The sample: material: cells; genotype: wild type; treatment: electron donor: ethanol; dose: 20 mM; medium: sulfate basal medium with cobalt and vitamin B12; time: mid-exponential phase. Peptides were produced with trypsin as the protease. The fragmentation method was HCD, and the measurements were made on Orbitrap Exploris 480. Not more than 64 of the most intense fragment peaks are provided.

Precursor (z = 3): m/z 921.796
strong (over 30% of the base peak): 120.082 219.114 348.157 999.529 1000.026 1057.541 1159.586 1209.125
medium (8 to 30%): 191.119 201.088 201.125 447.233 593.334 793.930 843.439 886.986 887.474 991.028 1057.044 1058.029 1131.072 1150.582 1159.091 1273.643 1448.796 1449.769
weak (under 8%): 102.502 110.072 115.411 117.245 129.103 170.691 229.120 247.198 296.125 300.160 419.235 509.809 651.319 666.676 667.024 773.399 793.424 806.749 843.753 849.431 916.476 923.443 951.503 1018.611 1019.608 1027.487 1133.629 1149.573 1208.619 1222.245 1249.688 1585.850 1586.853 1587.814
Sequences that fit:
- FAEVGFDPESVHSLDDVGRIPFTTK - 90%
Modified residues: none
Calculated monoisotopic mass: 2762.3552 Da
Bond coverage: 10 of 24
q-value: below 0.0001
From protein: Phenylacetate-coenzyme A ligase (C3Y92_12505, A0A4P6HLI3)
Observed mass: 2762.366 Da
Order not shown by the fragments: F1-A2, G5-F6, P8-V11, S13-D15, V17-I20, P21-K25
Explained peaks:
immonium H	110.072
immonium F	120.082
y1-18	129.103
a2	191.119
b2	219.114
int(AEV)	300.160
b3	348.157
a4	419.235
b4	447.233
y9^2+	509.809
y5	593.334
b6	651.319
y14^2+	793.424
y18-17^2+	991.028
y18^2+	999.529
y18^2+ M+1	1000.026
y9	1018.611
y19^2+	1057.044
y10	1133.629
y21-17^2+	1150.582
y21^2+	1159.091
y22^2+	1208.619
y13	1448.796
y14	1585.850
y14 M+1	1586.853